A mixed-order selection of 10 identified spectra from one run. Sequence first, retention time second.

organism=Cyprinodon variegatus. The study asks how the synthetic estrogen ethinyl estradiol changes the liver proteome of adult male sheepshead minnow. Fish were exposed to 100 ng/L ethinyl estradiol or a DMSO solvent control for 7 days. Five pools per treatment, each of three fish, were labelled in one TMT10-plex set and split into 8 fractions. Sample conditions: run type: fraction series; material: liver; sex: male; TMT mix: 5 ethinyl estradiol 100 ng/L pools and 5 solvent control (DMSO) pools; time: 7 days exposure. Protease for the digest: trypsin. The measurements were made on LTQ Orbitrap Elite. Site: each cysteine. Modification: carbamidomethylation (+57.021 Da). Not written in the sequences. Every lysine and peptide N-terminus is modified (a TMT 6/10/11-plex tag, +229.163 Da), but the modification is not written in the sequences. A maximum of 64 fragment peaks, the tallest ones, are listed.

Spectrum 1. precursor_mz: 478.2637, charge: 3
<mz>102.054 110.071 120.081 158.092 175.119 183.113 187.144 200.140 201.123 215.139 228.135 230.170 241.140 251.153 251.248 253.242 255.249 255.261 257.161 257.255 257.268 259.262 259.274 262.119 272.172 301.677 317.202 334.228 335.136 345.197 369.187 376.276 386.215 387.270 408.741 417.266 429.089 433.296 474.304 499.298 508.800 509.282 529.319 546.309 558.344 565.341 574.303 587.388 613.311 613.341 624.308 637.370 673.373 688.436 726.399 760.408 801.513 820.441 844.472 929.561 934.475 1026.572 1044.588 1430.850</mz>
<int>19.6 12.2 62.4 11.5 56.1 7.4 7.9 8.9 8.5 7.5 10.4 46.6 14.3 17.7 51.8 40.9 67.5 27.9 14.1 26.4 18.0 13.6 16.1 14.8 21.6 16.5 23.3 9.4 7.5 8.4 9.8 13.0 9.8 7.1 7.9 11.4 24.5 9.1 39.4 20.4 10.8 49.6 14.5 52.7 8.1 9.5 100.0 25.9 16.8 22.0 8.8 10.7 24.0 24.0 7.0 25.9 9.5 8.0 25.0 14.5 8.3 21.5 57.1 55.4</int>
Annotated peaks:
- 574.303: b3
- 120.081: immonium F
- 175.119: y1
- 546.309: a3
- 230.170: intact tag
- 760.408: y6
- 673.373: b4
- 317.202: b1
- 613.341: y5
- 272.172: y2
- 499.298: y4
- 102.054: immonium E
- 158.092: y1-17
- 417.266: a2
- 369.187: y3-17
- 386.215: y3
- 934.475: b6
- 820.441: b5
Candidate: SQEVFNINPR [confident, 99%]
Recorded at 93.5 min

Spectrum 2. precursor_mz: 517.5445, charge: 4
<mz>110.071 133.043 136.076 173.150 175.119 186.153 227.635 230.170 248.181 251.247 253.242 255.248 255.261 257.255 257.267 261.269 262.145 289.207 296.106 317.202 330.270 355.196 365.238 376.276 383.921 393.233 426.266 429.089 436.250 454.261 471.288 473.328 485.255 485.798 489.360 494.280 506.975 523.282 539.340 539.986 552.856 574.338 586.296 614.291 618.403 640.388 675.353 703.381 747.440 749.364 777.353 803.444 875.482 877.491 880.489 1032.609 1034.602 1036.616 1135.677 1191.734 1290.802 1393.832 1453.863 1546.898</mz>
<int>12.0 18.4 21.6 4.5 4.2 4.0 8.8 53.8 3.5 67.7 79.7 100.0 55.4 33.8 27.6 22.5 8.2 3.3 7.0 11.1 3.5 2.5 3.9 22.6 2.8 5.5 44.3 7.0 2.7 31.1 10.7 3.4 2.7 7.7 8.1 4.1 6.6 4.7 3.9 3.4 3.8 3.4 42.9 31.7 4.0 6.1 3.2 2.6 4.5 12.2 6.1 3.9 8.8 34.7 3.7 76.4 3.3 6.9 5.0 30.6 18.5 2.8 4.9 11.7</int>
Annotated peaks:
- 230.170: intact tag
- 426.266: a2
- 586.296: a3
- 614.291: b3
- 454.261: b2
- 1191.734: y6
- 376.276: y1
- 136.076: immonium Y
- 1290.802: y7
- 133.043: immonium C(cam)
- 749.364: a4
- 110.071: immonium H
- 317.202: b1
- 227.635: b2(2+)
- 489.360: y2
- 777.353: b4
- 1453.863: y8
- 747.440: y4
- 618.403: y3
- 552.856: y5(2+)
- 574.338: internal-SKE
- 289.207: a1
- 436.250: b2-18
- 703.381: internal-SKEE
Candidate: SHCYVSKEELK [confident, 99%]
Recorded at 66.8 min

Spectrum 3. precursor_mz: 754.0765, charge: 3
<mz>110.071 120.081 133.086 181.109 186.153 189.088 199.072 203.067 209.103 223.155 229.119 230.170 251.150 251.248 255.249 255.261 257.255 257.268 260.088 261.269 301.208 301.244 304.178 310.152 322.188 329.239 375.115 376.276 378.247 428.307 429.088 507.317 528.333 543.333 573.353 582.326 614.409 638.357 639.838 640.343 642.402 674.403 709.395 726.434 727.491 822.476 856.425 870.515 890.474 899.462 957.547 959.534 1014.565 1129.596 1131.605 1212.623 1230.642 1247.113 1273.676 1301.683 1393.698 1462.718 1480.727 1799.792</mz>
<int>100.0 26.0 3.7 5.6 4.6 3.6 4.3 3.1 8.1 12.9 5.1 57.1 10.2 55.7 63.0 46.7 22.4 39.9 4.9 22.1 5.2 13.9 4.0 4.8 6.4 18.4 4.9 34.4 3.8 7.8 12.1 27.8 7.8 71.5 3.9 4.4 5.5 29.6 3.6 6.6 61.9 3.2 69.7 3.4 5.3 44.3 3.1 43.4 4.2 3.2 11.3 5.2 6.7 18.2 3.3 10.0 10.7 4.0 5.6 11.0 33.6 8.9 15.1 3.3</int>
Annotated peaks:
- 110.071: immonium H
- 543.333: b3
- 709.395: y4
- 642.402: b4
- 230.170: intact tag
- 822.476: y5
- 870.515: b6
- 376.276: y1
- 638.357: y3
- 507.317: y2
- 329.239: b1
- 1129.596: b9
- 301.244: a1
- 223.155: internal-HL-28
- 957.547: b7
- 1301.683: b11
- 1230.642: b10
- 251.150: internal-HL
- 1212.623: b10-18
- 209.103: internal-AH
- 428.307: b2
- 1014.565: b8
- 322.188: internal-AHL
- 181.109: internal-AH-28
- 1273.676: a11
- 614.409: a4
- 959.534: y6
- 229.119: internal-LD
- 375.115: internal-DSGD
- 260.088: internal-DSG
- 310.152: internal-TAH
- 203.067: internal-DS
Candidate: VVDVLDSGDTAHLAMMK [confident, 99%]
Recorded at 139.4 min

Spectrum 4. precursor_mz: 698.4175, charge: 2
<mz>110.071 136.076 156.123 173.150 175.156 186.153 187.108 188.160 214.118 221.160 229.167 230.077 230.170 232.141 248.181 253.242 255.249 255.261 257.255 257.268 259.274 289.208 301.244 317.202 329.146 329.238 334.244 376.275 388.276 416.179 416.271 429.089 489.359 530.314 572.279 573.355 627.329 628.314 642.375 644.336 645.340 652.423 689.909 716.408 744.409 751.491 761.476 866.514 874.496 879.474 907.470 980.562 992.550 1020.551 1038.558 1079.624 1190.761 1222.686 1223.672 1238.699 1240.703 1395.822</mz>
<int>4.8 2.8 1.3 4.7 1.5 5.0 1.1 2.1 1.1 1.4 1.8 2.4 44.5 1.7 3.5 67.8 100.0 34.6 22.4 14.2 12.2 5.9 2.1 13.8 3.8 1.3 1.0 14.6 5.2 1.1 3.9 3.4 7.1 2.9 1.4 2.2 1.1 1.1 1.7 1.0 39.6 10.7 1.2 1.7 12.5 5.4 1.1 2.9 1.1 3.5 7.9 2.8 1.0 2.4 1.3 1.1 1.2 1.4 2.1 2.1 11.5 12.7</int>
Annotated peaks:
- 230.170: intact tag
- 645.340: b4
- 376.275: y1
- 317.202: b1
- 1395.822: precursor
- 744.409: b5
- 652.423: y3
- 907.470: b6
- 489.359: y2
- 289.208: a1
- 751.491: y4
- 388.276: a2
- 416.271: b2
- 329.146: internal-VND
- 879.474: a6
- 530.314: b3
- 866.514: y5
- 136.076: immonium Y
- 980.562: y6
- 1020.551: b7
- 689.909: precursor-17(2+)
- 628.314: b4-17
- 627.329: b4-18
- 1079.624: y7
Candidate: SVNDVYLK [confident, 99%]
Recorded at 96.7 min

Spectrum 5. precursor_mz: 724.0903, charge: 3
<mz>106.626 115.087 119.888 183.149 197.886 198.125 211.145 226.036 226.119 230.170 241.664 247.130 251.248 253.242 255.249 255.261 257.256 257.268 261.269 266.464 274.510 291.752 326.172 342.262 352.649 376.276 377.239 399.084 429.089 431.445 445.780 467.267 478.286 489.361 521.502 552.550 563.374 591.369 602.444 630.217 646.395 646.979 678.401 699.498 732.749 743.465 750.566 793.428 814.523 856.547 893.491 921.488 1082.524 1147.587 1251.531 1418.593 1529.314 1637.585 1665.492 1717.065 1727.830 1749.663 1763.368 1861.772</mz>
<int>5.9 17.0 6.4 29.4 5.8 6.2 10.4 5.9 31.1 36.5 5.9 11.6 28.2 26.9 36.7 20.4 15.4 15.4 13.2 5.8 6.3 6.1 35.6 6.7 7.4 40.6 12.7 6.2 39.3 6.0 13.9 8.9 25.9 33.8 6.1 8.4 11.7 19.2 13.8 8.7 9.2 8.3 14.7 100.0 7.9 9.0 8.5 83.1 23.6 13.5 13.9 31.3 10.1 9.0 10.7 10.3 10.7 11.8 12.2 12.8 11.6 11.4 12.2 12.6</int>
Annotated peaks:
- 699.498: y4
- 793.428: b5
- 376.276: y1
- 230.170: intact tag
- 326.172: internal-PID
- 489.361: y2
- 921.488: b6
- 478.286: b2
- 814.523: y5
- 591.369: b3
- 678.401: b4
- 893.491: a6
- 602.444: y3
- 377.239: b1
- 563.374: a3
Candidate: FTISDQPQPIDPLLK [confident, 99%]
Recorded at 156.2 min

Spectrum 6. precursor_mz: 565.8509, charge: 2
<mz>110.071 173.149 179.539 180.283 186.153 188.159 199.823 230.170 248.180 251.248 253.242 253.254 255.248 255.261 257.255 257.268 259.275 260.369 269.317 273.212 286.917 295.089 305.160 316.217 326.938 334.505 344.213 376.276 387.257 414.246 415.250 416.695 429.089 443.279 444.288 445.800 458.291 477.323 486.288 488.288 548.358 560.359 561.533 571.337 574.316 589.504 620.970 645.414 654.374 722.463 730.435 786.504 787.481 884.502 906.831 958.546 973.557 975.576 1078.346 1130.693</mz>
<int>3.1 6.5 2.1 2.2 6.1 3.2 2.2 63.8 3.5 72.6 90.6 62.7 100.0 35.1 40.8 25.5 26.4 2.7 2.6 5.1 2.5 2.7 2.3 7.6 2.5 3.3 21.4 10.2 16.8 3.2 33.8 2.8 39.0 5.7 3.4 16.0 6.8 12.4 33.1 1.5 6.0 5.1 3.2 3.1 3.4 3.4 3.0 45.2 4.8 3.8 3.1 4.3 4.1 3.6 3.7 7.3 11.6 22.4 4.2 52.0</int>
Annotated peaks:
- 230.170: intact tag
- 1130.693: precursor
- 645.414: y4
- 415.250: b2
- 486.288: b3
- 344.213: b1
- 387.257: a2
- 477.323: y2
- 376.276: y1
- 316.217: a1
- 458.291: a3
- 548.358: y3
- 654.374: b5
- 787.481: y6
Candidate: NAAPATK [confident, 99%]
Recorded at 44.2 min

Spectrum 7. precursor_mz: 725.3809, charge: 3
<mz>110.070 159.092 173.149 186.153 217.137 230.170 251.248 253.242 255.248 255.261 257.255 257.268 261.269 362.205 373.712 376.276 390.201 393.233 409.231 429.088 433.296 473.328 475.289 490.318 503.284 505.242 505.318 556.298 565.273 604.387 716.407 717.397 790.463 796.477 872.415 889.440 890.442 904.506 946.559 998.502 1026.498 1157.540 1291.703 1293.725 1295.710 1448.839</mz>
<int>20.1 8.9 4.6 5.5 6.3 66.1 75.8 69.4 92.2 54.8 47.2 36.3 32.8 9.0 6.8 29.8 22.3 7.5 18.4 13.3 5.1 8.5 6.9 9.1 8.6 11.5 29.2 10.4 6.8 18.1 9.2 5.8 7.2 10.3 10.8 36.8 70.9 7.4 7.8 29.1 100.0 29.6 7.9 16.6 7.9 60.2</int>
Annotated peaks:
- 1026.498: b6
- 230.170: intact tag
- 889.440: b5
- 376.276: y1
- 1157.540: b7
- 505.318: y2
- 998.502: a6
- 110.070: immonium H
- 604.387: y3
- 505.242: b6-17(2+)
- 872.415: b5-17
- 159.092: immonium W
- 904.506: y5
- 790.463: y4
Candidate: RMEQDHMINWVEK [confident, 99%]
Recorded at 94.8 min

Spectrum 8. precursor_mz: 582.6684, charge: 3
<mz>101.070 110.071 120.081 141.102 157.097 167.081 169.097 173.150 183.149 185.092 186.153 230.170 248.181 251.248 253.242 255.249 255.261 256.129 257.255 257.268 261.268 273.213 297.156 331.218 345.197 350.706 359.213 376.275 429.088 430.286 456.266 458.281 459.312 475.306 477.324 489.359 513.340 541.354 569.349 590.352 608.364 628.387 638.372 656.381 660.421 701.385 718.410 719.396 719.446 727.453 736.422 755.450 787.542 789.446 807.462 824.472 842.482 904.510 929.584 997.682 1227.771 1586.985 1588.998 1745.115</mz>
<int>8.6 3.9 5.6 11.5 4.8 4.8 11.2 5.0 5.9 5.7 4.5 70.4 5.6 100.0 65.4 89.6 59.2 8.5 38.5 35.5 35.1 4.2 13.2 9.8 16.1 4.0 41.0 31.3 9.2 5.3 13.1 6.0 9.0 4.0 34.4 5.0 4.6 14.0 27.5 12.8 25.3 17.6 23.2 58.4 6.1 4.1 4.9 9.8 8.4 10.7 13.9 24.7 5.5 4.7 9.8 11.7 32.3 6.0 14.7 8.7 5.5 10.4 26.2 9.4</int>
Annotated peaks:
- 230.170: intact tag
- 656.381: b4
- 359.213: b1
- 477.324: y2
- 842.482: b6
- 376.275: y1
- 569.349: b3
- 608.364: y3
- 755.450: b5
- 638.372: b4-18
- 628.387: a4
- 541.354: a3
- 736.422: y4
- 297.156: internal-PAQ
- 456.266: b2
- 590.352: y3-18
- 824.472: b6-18
- 727.453: a5
- 719.396: y4-17
- 807.462: y5
- 331.218: a1
- 459.312: y2-18
- 101.070: immonium Q
- 256.129: internal-SPA
- 904.510: y6
- 718.410: y4-18
- 789.446: y5-18
Candidate: EPISVSPAQMTK [confident, 99%]
Recorded at 103.7 min

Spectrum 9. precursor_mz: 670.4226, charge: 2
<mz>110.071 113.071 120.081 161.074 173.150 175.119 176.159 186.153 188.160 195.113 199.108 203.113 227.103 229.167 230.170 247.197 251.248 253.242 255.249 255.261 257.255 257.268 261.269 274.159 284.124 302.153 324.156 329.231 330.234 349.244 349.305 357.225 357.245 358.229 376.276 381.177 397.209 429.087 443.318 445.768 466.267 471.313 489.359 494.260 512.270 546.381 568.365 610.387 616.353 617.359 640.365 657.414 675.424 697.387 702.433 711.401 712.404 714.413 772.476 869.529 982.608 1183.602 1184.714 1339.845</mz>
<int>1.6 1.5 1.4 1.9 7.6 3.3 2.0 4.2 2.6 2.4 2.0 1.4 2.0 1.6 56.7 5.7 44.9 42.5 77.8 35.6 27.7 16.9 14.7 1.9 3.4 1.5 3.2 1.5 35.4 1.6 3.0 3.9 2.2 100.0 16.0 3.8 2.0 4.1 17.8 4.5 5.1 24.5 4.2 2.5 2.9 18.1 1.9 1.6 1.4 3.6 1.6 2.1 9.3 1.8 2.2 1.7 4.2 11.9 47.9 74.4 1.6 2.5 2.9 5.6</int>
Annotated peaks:
- 358.229: b1
- 869.529: y6
- 230.170: intact tag
- 772.476: y5
- 330.234: a1
- 471.313: b2
- 546.381: y3
- 443.318: a2
- 376.276: y1
- 675.424: y4
- 489.359: y2
- 381.177: internal-PPEG
- 284.124: internal-PEG
- 324.156: internal-PPE
- 494.260: internal-PPEGL
- 195.113: internal-PP
- 657.414: y4-18
- 199.108: internal-PE-28
- 397.209: internal-PEGL
- 227.103: internal-PE
- 568.365: b3
- 982.608: y7
Candidate: QIPPEGLK [confident, 99%]
Recorded at 94.5 min

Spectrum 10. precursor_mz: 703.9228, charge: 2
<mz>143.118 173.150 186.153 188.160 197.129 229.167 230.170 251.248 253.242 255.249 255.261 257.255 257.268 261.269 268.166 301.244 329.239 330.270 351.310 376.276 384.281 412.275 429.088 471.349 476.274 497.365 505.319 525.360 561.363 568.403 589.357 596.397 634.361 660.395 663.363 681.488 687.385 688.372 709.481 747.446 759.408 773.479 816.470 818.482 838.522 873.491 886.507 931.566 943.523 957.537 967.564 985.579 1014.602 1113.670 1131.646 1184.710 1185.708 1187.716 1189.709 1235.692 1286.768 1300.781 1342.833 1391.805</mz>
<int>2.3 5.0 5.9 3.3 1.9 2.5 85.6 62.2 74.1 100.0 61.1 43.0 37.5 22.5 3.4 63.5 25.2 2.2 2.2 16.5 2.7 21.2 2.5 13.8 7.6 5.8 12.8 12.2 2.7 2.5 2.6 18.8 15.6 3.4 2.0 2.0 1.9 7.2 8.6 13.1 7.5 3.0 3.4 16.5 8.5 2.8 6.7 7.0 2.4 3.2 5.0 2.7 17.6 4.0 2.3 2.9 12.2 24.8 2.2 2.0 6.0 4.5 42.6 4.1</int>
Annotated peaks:
- 230.170: intact tag
- 301.244: a1
- 329.239: b1
- 412.275: b2-64
- 596.397: b4-64
- 1014.602: y7-64
- 818.482: y5
- 376.276: y1
- 634.361: y3
- 747.446: y4
- 505.319: y2
- 525.360: b3-64
- 709.481: b5-64
- 838.522: b6-64
- 476.274: b2
- 931.566: y6
- 967.564: b7-64
- 660.395: b4
- 773.479: b5
- 561.363: a3
- 589.357: b3
Candidate: VM[Oxidation]IALEEK [confident, 99%]
Recorded at 105.9 min